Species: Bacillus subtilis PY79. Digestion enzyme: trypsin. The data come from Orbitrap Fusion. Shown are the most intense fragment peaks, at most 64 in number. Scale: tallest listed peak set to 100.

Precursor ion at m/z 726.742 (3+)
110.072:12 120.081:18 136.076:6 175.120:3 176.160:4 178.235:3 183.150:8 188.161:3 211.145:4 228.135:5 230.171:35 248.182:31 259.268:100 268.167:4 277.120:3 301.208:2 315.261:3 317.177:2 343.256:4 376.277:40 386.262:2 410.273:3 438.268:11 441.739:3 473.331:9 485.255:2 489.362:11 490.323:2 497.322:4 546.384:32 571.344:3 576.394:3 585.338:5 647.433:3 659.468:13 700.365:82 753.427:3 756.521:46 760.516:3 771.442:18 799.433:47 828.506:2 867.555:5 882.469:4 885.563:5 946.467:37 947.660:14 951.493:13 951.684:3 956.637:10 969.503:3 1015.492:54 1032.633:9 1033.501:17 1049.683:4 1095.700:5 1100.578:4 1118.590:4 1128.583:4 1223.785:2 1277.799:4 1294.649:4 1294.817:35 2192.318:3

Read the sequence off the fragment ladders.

A precursor at m/z 726.742 with charge 3+ means a neutral mass of 2177.204 Da.

y ladder, read from the C-terminal end, beginning with water plus a proton (19.018):
y1 376.277: +357.259 = K(+229.16)
y2 489.362: +113.085 = L/I
y3 546.384: +57.022 = G
y4 659.468: +113.084 = L/I
y5 756.521: +97.053 = P
y6 885.563: +129.042 = E
y7 1032.633: +147.070 = F
Subtract the last y ion from the whole peptide (MH+): 1145.58 = a gap of unknown composition

Here is the b series, read from the N-terminus and starting from a proton (1.007):
b1 301.208: +300.201 = A with the terminal +229.16
b2 438.268: +137.060 = H
b3 585.338: +147.070 = F
b4 700.365: +115.027 = D
b5 799.433: +99.068 = V
b6 946.467: +147.034 = M(+15.99)
b7 1033.501: +87.034 = S

Given the precursor mass, the b ion at 1033.501 and the y ion at 1032.633 break bonds that are 113.08 apart: L/I

Match: [TMT6plex]-AHFDVM[Oxidation]SIFEPLGIK[TMT6plex], calculated mass 2177.196 Da. The ladders do not distinguish L from I.

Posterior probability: 0.99
Matched peaks:
b4	700.37
b7-H2O	1015.49
b5	799.43
y5	756.52
y1	376.28
b6	946.47
intact tag	230.17
y3	546.38
imm F	120.08
a5	771.44
b7	1033.50
y4	659.47
imm H	110.07
y2	489.36
b2	438.27
y7	1032.63
internal PL-CO	183.15
y6	885.56
b3	585.34
y6-H2O	867.56
b8-H2O	1128.58
b6-CH4SO	882.47
internal PLG	268.17
internal PL	211.15
b7-CH4SO	969.50
a2	410.27
internal FE	277.12
b1	301.21